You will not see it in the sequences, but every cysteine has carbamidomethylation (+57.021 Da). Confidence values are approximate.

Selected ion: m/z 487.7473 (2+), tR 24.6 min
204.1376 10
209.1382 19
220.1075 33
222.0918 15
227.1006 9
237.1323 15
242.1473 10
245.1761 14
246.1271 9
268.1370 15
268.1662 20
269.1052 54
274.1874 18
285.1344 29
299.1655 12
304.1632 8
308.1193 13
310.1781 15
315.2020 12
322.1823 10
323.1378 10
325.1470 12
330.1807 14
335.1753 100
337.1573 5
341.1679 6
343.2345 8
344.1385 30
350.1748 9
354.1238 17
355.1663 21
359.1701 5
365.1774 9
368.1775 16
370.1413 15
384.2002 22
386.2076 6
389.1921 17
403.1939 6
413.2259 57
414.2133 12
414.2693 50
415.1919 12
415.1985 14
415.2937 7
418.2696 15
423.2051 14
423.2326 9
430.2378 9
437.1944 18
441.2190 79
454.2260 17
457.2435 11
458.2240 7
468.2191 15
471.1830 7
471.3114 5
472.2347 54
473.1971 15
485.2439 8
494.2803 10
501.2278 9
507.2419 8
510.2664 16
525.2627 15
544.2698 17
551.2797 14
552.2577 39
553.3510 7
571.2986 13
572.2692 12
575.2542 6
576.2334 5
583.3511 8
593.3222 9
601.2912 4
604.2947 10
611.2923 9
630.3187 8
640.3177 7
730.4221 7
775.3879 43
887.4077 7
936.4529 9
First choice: AQGFVHMGK (prob. 98%)
Chemical formula: C43H67N13O11S | Monoisotopic mass: 973.4804 Da | Precursor mass error: -0.3 ppm | Matched intensity: 18% | Cleavages seen: 5 of 8 | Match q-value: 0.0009 | Specificity: one end was not made by the enzyme
Explained peaks: y2 204.14, y3 335.18, y4-H2O 454.23, y4 472.23, b5-H2O 485.24, y5 571.30, b6 640.32, y7 775.39

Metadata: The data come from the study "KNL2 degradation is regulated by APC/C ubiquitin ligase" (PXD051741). Taxon: Arabidopsis thaliana. Recorded for this sample: extract: IgG bead affinity purification, in-gel tryptic digest. Proteins were subjected to digestion with trypsin. MS/MS acquired on maXis.